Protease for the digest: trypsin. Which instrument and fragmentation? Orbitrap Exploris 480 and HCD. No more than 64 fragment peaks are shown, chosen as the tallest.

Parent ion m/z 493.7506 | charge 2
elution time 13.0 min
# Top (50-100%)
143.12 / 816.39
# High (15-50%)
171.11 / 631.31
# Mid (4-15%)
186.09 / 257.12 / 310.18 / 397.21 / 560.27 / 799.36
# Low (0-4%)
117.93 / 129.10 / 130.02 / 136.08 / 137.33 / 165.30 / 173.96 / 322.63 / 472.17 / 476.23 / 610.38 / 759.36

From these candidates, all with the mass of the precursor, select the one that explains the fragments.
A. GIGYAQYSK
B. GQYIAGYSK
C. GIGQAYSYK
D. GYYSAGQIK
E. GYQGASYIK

C; GIGQAYSYK. Matched b and y ions per candidate: 4 for A, 2 for B, 7 for C, 0 for D and 0 for E.

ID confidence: 99%
What each peak is: {"310.18": "y2+", "397.21": "y3+", "560.27": "y4+", "631.31": "y5+", "759.36": "y6+", "816.39": "y7+", "171.11": "b2+", "129.10": "y1-H2O+", "799.36": "y7-NH3+", "143.12": "a2+", "186.09": "int GQ", "257.12": "int GQA", "136.08": "imm(Y)"}